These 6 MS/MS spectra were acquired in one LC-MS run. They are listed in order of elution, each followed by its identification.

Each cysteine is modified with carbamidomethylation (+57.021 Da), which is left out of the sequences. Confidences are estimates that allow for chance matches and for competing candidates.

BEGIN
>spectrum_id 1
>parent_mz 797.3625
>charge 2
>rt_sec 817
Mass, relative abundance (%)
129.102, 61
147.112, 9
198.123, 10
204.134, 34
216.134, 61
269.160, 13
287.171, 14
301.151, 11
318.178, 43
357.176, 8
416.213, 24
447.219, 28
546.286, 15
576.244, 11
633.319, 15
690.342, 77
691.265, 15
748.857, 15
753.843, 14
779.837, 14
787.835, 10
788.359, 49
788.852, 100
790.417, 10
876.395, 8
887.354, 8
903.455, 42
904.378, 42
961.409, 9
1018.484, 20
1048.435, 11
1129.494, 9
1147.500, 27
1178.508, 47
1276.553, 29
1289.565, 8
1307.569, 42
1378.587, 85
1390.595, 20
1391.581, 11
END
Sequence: SKAECDNVGSVENGK
Confidence: 99%
Alternatives: none in contention
Chemical formula: C62H104N20O27S
Calculated mass: 1592.7100 Da
Explained intensity: 92%
Observed mass: 1592.710 Da
Peak assignments: 129.102 y1-18, 147.112 y1, 198.123 b2-18, 204.134 y2, 216.134 b2, 269.160 b3-18, 287.171 b3, 301.151 y3-17, 318.178 y3, 416.213 b4, 447.219 y4, 546.286 y5, 576.244 b5, 633.319 y6, 690.342 y7, 691.265 b6, 753.843 y14(2+), 788.359 precursor-18(2+), 788.852 precursor-17(2+), 887.354 b8-17, 903.455 y9, 904.378 b8, 961.409 b9, 1018.484 y10, 1048.435 b10, 1129.494 b11-18, 1147.500 b11, 1178.508 y11, 1276.553 b12, 1307.569 y12, 1378.587 y13, 1390.595 b13

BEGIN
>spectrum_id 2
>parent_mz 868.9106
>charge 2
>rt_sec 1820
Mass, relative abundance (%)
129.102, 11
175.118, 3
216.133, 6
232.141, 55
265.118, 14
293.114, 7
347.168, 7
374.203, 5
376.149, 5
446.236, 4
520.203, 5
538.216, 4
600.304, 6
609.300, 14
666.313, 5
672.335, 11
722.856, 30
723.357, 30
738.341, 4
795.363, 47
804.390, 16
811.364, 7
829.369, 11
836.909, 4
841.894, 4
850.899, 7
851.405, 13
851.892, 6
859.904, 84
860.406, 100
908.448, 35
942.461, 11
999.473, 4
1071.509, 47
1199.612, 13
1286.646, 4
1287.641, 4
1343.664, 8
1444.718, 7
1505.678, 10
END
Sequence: EYTGSKYIGEYVDGR
Confidence: 99%
Alternatives: none in contention
Chemical formula: C77H113N19O27
Calculated mass: 1735.8053 Da
Explained intensity: 93%
Observed mass: 1735.807 Da
Peak assignments: 175.118 y1, 216.133 internal SK, 232.141 y2, 265.118 a2, 293.114 b2, 347.168 y3, 374.203 internal TGSK, 376.149 b3-18, 446.236 y4, 520.203 b5-18, 538.216 b5, 600.304 y10(2+), 609.300 y5, 666.313 b6, 672.335 y12(2+), 722.856 y13(2+), 723.357 y13(2+) 13C, 738.341 y6, 795.363 y7, 804.390 y14(2+), 811.364 b7-18, 829.369 b7, 859.904 precursor-18(2+), 860.406 precursor-17(2+), 908.448 y8, 942.461 b8, 999.473 b9, 1071.509 y9, 1199.612 y10, 1286.646 y11, 1287.641 y11 13C, 1343.664 y12, 1444.718 y13, 1505.678 b13

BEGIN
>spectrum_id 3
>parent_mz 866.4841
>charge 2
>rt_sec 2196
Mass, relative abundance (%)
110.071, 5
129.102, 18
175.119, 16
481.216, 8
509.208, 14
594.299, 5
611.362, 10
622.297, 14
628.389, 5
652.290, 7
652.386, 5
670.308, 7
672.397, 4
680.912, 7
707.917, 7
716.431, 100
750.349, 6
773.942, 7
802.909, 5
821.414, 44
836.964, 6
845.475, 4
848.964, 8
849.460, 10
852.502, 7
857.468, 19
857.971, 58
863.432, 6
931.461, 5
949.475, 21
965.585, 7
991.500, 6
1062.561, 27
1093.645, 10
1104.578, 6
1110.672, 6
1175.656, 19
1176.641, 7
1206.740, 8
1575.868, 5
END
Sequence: GQDAHLQLQLPRLSR
Confidence: 99%
Alternatives: none in contention
Chemical formula: C74H126N26O22
Calculated mass: 1730.9540 Da
Explained intensity: 60%
Observed mass: 1730.954 Da
Peak assignments: 110.071 H immonium, 175.119 y1, 481.216 a5, 509.208 b5, 594.299 a6, 611.362 y5-17, 622.297 b6, 628.389 y5, 672.397 y11-17(2+), 680.912 y11(2+), 707.917 y12-17(2+), 716.431 y12(2+), 750.349 b7, 773.942 y13(2+), 852.502 y7-17, 857.971 precursor-17(2+), 863.432 b8, 965.585 y8-17, 991.500 b9, 1093.645 y9-17, 1104.578 b10, 1110.672 y9, 1206.740 y10-17

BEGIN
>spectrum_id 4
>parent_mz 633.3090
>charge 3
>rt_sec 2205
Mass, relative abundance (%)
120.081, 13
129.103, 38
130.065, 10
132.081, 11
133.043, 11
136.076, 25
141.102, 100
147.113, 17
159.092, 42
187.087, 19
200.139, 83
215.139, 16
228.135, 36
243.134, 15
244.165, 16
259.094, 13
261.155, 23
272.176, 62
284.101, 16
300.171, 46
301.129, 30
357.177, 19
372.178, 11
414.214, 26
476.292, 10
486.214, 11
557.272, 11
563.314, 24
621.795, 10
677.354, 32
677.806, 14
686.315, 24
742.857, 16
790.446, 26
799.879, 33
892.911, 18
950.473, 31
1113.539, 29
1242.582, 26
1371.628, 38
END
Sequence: IWNIEEYCLNSSKNK
Confidence: 99%
Alternatives: none in contention
Chemical formula: C83H128N22O27S
Calculated mass: 1896.9040 Da
Explained intensity: 81%
Observed mass: 1896.905 Da
Peak assignments: 129.103 y1-18, 133.043 C(cam) immonium, 136.076 Y immonium, 147.113 y1, 159.092 W immonium, 200.139 internal NI-28, 215.139 internal IE-28, 228.135 internal NI, 243.134 internal IE, 259.094 internal EE, 261.155 y2, 272.176 a2, 300.171 b2, 301.129 internal WN, 357.177 internal NIE, 372.178 internal IEE, 414.214 b3, 557.272 y9(2+), 563.314 y5, 621.795 y10(2+), 677.354 y6, 677.806 y11-17(2+), 686.315 y11(2+), 742.857 y12(2+), 790.446 y7, 799.879 y13(2+), 892.911 y14(2+), 950.473 y8, 1113.539 y9, 1242.582 y10, 1371.628 y11

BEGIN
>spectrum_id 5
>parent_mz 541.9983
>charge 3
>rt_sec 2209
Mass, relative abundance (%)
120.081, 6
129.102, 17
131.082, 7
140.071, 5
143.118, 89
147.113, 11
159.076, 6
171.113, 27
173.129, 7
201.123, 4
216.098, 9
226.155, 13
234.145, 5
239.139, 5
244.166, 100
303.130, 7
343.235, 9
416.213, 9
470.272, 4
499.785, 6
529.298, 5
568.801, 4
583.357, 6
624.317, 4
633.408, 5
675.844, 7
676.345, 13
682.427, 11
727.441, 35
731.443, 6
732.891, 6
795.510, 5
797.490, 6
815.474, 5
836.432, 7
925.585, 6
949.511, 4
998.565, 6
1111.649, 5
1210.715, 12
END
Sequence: AVSTNLLKQNVLVPK
Confidence: 99%
Alternatives: none in contention
Chemical formula: C73H130N20O21
Calculated mass: 1622.9719 Da
Explained intensity: 69%
Observed mass: 1622.973 Da
Peak assignments: 129.102 y1-18, 143.118 a2, 147.113 y1, 171.113 b2, 216.098 internal TN, 226.155 y2-18, 244.166 y2, 303.130 internal STN, 343.235 y3, 416.213 internal STNL, 470.272 internal KQNV, 633.408 y11(2+), 727.441 y13(2+), 797.490 y7, 925.585 y8

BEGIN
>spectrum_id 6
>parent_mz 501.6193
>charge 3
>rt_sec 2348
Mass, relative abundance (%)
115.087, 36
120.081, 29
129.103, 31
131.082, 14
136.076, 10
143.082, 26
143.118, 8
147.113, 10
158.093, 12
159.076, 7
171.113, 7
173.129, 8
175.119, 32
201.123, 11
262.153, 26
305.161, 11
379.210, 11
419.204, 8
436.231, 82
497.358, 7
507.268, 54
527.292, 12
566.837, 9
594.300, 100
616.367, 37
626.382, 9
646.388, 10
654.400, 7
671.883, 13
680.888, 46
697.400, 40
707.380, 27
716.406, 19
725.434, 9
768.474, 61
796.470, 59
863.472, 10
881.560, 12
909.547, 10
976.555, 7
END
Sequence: AAEVRLGVLSAGGFR
Confidence: 99%
Alternatives: none in contention
Chemical formula: C66H111N21O19
Calculated mass: 1501.8365 Da
Explained intensity: 87%
Observed mass: 1501.836 Da
Peak assignments: 115.087 a2, 120.081 F immonium, 131.082 internal SA-28, 143.082 b2, 143.118 internal LG-28, 158.093 y1-17, 159.076 internal SA, 171.113 internal LG, 173.129 internal LS-28, 175.119 y1, 201.123 internal LS, 305.161 y2-17, 379.210 y3, 419.204 y4-17, 436.231 y4, 507.268 y5, 527.292 b5, 566.837 y11(2+), 594.300 y6, 616.367 y12(2+), 671.883 y13-18(2+), 680.888 y13(2+), 697.400 b7, 707.380 y7, 716.406 y14(2+), 768.474 a8, 796.470 b8, 863.472 y9, 881.560 a9, 909.547 b9, 976.555 y10

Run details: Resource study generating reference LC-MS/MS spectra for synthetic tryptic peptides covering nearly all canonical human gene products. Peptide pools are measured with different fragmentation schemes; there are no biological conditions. Sample details: run type: standard. Precursor fragmentation: HCD. These are synthetic peptides, not a digest.